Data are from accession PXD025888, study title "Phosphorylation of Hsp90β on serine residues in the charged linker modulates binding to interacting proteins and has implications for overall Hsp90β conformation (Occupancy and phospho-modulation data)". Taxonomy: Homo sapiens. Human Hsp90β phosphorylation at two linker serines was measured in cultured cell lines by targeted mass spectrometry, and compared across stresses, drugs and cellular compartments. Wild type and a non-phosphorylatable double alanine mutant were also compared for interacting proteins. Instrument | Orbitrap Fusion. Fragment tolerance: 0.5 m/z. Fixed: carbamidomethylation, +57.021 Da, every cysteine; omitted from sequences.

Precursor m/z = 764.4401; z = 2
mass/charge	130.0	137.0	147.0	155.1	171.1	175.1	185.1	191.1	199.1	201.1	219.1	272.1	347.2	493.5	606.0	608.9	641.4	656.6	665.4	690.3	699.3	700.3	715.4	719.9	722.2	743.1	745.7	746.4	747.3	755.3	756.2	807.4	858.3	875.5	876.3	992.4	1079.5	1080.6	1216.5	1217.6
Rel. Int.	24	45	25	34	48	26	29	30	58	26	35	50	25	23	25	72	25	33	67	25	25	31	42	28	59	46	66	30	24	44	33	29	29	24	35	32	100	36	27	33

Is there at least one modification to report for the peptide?
Modified: yes (a heavy SILAC label on K8 and a heavy SILAC label on K14).

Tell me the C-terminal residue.
It is lysine (K).

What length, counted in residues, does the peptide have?
14 residues.

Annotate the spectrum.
[(1079.5, "y_10"), (608.9, "y_11^2+"), (665.4, "y_12^2+"), (722.2, "b_7"), (199.1, "b_2"), (171.1, "a_2"), (137.0, "y_1-18"), (755.3, "precursor-18^2+"), (715.4, "y_13^2+"), (1080.6, "y_10 isotope"), (155.1, "y_1"), (992.4, "y_9"), (858.3, "b_8"), (1216.5, "y_11")]

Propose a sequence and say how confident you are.
VVLHSADK(+8.01)ELSSVK(+8.01) (near certain, 99%)

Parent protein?
Kinesin-like protein KIF15 (KIF15, Q9NS87), residues 805 to 818.